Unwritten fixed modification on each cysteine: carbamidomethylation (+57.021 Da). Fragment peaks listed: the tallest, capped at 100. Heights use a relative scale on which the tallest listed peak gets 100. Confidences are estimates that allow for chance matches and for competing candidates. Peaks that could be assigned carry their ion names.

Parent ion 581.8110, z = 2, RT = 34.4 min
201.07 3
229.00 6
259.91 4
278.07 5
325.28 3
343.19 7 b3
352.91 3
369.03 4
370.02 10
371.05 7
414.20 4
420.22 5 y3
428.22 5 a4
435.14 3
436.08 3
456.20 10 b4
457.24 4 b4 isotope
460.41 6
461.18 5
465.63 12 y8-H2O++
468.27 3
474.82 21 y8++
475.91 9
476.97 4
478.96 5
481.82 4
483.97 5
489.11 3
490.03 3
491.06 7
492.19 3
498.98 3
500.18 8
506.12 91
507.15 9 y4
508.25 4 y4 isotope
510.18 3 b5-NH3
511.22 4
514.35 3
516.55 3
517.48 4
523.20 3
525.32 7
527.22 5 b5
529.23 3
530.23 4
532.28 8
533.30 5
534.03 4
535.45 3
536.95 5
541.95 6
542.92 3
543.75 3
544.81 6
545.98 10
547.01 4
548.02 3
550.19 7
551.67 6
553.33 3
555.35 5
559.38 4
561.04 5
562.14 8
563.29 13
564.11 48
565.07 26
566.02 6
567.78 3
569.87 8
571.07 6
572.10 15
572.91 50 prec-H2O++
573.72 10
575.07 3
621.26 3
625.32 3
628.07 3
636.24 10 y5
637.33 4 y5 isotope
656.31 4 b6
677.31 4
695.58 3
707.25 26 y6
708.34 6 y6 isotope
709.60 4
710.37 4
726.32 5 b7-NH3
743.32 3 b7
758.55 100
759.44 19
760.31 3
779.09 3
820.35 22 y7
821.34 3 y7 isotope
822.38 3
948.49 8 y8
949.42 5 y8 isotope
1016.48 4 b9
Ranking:
1. ITQIAESCLK, 0.99
Molecular formula: C49H87N13O17S
Precursor mass error: +0.9 ppm
Intensity explained: 27%
Precursor neutral mass: 1161.607 Da

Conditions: For digestion, trypsin was used. Fragmentation by CID. Fragment tolerance: 0.5 m/z.